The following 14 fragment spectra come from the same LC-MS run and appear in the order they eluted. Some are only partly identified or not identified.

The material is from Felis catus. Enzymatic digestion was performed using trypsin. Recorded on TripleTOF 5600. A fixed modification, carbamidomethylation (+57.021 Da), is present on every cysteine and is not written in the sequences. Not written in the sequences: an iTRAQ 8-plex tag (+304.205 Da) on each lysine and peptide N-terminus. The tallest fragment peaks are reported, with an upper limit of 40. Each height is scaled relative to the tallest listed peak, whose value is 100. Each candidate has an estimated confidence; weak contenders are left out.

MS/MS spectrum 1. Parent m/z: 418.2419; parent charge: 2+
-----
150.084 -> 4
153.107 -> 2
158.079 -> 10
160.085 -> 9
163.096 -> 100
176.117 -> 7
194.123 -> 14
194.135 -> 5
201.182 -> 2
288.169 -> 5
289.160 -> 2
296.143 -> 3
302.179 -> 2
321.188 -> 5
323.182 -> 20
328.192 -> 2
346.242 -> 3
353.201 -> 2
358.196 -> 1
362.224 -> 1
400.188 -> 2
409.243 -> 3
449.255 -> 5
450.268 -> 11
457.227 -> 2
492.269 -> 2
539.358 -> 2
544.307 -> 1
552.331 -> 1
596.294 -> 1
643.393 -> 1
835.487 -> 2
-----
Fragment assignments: none made
Best candidate: none found

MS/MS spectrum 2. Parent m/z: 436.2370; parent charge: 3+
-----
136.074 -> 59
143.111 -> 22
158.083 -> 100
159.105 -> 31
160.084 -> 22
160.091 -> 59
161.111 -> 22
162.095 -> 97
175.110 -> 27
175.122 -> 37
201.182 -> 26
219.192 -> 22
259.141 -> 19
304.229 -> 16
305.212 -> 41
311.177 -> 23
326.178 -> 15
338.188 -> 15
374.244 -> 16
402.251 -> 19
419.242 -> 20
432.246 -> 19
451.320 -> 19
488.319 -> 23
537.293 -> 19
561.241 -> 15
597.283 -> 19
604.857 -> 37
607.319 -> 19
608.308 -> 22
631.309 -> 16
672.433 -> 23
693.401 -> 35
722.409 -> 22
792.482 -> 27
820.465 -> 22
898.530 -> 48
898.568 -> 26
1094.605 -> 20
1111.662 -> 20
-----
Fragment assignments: none made
Best candidate: not identified

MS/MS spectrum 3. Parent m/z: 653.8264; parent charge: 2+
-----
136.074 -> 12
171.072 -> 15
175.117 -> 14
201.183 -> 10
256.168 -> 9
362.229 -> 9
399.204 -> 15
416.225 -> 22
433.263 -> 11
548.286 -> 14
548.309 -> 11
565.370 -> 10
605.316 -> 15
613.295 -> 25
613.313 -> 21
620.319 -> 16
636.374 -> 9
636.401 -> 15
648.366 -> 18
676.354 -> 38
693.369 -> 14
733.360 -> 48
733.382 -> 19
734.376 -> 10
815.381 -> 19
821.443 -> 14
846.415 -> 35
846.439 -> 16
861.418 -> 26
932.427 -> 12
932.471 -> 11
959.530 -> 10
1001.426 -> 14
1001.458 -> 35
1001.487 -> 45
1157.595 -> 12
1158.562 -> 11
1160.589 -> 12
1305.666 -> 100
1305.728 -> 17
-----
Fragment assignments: none made
Best candidate: unassigned

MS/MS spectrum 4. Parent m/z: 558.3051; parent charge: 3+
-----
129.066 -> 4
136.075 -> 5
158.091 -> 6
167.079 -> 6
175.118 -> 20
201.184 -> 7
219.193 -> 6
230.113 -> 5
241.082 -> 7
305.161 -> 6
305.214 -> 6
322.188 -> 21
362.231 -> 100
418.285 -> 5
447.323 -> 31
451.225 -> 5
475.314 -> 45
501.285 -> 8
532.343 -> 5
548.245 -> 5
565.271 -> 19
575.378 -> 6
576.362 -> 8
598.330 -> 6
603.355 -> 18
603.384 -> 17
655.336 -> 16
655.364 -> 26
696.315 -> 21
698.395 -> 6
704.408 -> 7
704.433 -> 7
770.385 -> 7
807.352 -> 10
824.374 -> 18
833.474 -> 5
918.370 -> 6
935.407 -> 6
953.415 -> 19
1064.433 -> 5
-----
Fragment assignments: none made
Best candidate: no peptide assigned

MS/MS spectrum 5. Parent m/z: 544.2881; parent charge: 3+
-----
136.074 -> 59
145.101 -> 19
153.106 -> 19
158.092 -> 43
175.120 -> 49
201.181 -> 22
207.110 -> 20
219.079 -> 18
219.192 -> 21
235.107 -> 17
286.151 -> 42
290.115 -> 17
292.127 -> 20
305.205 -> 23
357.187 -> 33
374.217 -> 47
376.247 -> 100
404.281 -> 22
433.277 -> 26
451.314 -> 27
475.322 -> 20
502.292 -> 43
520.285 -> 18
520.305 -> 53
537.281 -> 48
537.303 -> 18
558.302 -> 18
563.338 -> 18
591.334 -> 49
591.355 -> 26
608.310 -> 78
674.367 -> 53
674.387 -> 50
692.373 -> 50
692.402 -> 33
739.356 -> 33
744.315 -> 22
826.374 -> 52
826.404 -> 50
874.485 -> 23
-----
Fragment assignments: none made
Best candidate: none found

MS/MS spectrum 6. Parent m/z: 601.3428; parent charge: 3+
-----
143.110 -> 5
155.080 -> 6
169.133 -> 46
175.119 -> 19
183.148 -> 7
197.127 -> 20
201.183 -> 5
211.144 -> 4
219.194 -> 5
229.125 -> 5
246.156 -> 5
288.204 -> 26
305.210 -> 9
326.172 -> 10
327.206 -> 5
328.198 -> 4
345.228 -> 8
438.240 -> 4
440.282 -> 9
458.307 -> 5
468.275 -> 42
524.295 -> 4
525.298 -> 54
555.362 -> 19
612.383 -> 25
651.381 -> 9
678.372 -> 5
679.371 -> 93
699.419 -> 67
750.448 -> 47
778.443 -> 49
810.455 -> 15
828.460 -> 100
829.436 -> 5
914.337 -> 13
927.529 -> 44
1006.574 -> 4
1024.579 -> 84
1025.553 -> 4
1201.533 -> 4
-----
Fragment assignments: 175.119 y1; 246.156 y2; 828.460 y10; 927.529 y11; 1024.579 y12; 438.240 b5++; 229.125 y2-NH3; 305.210 tag ion
Best candidate: MERGPVVGAGLGAGAR (prob. 30%); alternatively WTLSGAAQTHRLR as its M+1 isotope (prob. 5%); alternatively other (prob. 65%)

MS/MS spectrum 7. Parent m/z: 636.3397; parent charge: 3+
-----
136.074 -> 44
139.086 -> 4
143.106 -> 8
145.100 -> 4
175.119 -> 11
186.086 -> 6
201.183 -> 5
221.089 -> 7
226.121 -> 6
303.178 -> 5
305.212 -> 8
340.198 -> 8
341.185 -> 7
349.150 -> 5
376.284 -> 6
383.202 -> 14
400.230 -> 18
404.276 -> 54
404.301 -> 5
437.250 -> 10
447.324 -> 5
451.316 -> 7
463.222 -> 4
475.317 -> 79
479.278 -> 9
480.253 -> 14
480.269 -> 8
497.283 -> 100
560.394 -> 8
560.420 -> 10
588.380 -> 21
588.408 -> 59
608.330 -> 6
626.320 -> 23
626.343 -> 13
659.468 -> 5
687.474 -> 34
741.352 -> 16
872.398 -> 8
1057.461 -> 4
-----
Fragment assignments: none made
Best candidate: unidentified

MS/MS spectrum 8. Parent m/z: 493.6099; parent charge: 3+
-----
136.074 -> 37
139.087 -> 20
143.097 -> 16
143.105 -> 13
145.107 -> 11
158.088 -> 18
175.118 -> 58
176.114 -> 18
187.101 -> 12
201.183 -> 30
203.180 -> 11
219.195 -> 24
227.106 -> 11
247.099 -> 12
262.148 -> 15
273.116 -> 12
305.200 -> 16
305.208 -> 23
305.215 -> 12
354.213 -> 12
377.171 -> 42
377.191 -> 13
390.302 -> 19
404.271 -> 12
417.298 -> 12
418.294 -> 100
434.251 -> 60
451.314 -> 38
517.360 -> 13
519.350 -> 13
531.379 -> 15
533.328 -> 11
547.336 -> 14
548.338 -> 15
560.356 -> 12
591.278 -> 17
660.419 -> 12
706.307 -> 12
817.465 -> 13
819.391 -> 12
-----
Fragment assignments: none made
Best candidate: no peptide assigned

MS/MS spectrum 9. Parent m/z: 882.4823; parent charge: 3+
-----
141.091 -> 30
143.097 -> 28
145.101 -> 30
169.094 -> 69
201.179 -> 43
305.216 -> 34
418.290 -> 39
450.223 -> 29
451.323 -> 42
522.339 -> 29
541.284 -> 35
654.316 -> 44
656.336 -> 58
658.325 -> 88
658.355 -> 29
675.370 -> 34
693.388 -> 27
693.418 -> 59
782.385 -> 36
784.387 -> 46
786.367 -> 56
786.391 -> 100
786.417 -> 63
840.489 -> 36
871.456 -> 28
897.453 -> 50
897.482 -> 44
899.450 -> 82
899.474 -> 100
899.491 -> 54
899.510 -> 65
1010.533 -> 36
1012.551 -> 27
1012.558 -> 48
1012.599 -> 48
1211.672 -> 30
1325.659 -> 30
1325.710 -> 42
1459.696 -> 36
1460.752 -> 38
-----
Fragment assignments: none made
Best candidate: no reliable match

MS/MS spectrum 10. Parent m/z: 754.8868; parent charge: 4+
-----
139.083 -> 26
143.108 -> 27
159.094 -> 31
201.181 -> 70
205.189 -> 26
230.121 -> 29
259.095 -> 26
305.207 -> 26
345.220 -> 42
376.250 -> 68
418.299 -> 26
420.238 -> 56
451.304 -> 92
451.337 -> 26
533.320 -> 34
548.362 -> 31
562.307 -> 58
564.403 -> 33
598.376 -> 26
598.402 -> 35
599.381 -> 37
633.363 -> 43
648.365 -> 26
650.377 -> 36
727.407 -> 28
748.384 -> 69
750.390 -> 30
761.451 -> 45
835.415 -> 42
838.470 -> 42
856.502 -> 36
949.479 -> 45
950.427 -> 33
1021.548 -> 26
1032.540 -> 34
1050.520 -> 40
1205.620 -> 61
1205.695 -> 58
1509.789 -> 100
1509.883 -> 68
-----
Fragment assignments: none made
Best candidate: unknown

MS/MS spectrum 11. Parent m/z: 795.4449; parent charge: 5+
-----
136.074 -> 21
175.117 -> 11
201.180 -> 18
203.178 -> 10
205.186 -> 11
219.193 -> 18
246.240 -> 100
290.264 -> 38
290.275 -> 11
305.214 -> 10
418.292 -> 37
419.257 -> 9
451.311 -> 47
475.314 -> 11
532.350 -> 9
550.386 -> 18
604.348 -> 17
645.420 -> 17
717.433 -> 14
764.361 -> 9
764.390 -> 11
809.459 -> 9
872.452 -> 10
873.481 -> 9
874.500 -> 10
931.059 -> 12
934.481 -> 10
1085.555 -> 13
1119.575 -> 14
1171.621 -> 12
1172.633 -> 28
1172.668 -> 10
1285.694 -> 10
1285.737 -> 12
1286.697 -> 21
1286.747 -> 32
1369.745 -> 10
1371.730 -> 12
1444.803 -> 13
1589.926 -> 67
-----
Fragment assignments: none made
Best candidate: no peptide assigned

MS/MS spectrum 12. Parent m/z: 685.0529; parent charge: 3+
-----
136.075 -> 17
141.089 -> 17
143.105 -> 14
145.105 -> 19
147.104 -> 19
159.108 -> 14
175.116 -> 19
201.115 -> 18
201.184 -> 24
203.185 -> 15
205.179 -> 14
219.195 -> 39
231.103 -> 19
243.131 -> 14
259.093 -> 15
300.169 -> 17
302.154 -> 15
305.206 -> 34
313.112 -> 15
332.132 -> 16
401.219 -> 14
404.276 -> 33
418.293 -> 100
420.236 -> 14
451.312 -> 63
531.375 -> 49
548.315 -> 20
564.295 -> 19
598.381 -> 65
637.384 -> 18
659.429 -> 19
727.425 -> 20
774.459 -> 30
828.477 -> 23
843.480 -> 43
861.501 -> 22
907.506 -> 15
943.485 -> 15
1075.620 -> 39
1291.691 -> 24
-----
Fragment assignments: none made
Best candidate: unknown

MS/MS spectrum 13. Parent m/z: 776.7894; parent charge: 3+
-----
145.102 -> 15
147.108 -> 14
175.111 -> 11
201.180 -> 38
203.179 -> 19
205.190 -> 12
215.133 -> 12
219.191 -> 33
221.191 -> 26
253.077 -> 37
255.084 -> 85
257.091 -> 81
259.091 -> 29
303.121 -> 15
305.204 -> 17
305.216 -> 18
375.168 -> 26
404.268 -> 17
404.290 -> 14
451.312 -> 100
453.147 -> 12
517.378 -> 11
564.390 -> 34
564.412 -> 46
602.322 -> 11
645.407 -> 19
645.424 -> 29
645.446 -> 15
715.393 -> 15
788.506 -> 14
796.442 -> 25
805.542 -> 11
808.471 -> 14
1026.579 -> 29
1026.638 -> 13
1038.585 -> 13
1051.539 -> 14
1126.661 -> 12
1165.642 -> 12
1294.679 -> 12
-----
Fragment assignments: none made
Best candidate: none found

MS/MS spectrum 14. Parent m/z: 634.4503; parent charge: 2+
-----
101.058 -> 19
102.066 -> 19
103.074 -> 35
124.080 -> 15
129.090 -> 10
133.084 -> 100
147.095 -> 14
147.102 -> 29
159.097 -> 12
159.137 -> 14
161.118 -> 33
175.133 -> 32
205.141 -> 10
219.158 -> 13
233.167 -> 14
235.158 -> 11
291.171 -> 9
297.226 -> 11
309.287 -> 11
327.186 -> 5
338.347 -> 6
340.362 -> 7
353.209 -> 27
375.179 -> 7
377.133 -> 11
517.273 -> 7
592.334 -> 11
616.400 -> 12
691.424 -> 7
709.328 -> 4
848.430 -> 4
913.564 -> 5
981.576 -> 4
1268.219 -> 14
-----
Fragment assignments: none made
Best candidate: unknown